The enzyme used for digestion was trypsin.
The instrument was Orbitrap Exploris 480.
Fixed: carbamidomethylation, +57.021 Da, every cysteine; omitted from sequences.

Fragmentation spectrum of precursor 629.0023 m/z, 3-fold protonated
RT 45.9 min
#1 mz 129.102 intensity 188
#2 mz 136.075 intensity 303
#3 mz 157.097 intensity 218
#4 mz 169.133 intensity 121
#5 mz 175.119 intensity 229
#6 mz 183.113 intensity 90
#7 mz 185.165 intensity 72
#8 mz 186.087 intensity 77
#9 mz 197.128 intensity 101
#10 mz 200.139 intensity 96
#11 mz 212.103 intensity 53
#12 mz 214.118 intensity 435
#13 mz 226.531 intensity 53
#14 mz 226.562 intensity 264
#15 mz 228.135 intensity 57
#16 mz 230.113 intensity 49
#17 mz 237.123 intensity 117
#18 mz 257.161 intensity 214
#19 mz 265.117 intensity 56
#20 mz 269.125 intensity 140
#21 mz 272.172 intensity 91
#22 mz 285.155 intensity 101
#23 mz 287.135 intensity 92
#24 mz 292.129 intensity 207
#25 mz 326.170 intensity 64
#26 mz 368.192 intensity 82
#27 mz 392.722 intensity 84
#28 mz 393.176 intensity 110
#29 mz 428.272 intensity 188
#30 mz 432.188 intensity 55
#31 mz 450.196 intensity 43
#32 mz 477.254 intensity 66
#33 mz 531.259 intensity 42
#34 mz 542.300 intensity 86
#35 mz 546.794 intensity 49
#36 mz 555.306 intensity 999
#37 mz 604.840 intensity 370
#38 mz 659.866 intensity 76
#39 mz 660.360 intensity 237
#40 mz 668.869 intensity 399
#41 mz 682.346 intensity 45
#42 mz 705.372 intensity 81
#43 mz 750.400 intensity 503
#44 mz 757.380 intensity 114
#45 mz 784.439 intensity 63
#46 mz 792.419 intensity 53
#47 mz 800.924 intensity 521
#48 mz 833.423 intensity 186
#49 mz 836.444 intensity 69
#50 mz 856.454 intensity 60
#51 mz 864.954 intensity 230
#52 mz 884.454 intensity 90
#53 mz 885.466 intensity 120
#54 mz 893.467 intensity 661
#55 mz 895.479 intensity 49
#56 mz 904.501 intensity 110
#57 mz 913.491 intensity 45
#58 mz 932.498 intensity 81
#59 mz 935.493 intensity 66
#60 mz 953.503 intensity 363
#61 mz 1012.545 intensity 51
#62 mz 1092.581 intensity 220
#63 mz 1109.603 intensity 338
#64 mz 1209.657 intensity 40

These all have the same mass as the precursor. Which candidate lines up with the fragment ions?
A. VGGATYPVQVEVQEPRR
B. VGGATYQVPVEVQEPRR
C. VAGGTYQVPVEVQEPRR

B: VGGATYQVPVEVQEPRR.

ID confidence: 99%
Fragment ions: a2 = 129.102, immonium Y = 136.075, b2 = 157.097, internal VP-CO = 169.133, y1 = 175.119, internal GGA = 186.087, internal VP = 197.128, internal QV-CO = 200.139, internal GAT-H2O = 212.103, b3 = 214.118, internal QV = 228.135, internal GAT = 230.113, internal TY-CO = 237.123, a4 = 257.161, internal TY = 265.117, b4 = 285.155, internal GGAT = 287.135, internal YQ = 292.129, internal PVE = 326.170, b5-H2O = 368.192, y6²⁺ = 392.722, internal TYQ = 393.176, y3 = 428.272, b6-H2O = 531.259, y9-NH3²⁺ = 546.794, y9²⁺ = 555.306, y10²⁺ = 604.840, y11-H2O²⁺ = 659.866, y11-NH3²⁺ = 660.360, y11²⁺ = 668.869, y12²⁺ = 750.400, y6 = 784.439, y13²⁺ = 800.924, y14²⁺ = 836.444, y15²⁺ = 864.954, y16-H2O²⁺ = 884.454, y16²⁺ = 893.467, y7-H2O = 895.479, y7 = 913.491, y8 = 1012.545, y9-NH3 = 1092.581, y9 = 1109.603